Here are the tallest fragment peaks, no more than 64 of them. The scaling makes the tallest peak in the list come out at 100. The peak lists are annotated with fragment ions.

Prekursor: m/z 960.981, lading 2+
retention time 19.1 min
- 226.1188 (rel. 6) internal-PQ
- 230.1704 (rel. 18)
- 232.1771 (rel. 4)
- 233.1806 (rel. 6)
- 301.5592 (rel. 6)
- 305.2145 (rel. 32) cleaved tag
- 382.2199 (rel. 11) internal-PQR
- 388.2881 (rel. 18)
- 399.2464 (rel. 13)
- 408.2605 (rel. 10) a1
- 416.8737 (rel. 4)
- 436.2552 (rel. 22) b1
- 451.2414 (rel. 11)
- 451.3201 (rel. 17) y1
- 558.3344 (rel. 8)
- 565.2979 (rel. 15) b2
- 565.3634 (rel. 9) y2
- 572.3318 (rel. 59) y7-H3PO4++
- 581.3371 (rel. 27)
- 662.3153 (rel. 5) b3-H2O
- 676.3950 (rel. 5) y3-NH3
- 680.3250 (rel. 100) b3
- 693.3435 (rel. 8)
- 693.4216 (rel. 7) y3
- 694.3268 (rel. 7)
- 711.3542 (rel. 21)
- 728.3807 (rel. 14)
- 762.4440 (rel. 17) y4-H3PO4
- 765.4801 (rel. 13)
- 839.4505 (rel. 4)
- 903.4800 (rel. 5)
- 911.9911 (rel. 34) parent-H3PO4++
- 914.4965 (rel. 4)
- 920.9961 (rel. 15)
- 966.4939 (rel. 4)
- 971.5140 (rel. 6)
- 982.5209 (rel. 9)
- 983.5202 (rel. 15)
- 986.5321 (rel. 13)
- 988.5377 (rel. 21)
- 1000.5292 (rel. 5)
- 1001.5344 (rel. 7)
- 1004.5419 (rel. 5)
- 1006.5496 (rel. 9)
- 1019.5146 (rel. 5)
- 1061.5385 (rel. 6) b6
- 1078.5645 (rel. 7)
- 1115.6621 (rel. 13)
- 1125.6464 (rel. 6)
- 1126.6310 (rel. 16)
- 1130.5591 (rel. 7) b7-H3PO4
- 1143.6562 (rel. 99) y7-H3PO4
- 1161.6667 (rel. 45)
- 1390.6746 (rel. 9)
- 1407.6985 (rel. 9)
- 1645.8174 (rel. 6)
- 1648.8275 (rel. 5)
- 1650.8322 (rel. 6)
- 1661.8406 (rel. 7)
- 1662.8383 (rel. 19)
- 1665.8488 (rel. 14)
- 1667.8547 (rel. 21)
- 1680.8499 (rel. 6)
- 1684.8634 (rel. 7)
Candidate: [+304.2071]-MEDPQRS[+79.9663]QNK[+304.2071]
How sure: very high
Modified residues: a TMTpro tag on the N-terminus, phosphorylation on S7 and a TMTpro tag on K10 | Molecular formula: C64[13C]14H132N19[15N]4O28PS | Theoretical neutral mass: 1919.9422 Da | Backbone bonds with an ion: 7 of 9 | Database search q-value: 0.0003 | Protein's organism: Mus musculus | Observed mass: 1919.947 Da | Order taken from the database: P4-R6

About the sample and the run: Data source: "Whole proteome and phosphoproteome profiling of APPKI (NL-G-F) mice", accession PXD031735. The specimen is from Mus musculus. Experimental condition: material: brain. Cleavage enzyme: trypsin. Note that the data were acquired on Q Exactive HF with HCD fragmentation.